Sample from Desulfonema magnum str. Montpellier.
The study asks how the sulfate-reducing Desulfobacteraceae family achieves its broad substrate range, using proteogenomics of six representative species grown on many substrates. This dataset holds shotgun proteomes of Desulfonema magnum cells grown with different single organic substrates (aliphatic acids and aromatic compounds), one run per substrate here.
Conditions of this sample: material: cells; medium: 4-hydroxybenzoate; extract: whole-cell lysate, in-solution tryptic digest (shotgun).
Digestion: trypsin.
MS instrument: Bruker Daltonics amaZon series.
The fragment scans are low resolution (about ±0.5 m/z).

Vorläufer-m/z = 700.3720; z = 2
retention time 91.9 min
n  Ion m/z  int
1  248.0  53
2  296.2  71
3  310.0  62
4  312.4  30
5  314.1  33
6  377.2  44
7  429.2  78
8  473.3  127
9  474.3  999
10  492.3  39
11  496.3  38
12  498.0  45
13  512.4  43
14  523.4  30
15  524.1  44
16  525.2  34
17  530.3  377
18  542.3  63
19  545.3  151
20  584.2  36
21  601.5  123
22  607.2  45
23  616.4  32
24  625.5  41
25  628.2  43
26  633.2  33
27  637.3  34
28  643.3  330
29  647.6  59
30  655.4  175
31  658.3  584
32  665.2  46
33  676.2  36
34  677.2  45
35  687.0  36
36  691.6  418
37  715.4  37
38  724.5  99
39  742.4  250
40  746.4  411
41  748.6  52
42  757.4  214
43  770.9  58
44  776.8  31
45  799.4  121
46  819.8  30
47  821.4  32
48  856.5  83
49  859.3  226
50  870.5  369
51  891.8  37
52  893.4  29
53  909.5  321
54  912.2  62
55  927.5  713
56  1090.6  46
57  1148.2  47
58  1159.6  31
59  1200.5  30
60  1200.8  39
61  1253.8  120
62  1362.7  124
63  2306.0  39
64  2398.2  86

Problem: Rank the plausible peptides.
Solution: {"VTDDVLVGAGYYK": "almost certain, 99%"}

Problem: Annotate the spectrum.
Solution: y3 473.3 | y4 or b5 530.3 | y5-17 584.2 | y5 601.5 | b6 643.3 | y6 658.3 | precursor-18(2+) 691.6 | b7-18 724.5 | b7 742.4 | y7 757.4 | b8 799.4 | y8 870.5 | b10-18 909.5 | b10 927.5 | b11 1090.6 | b12 1253.8

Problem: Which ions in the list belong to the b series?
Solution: b6, b7, b8, b10, b11 and b12.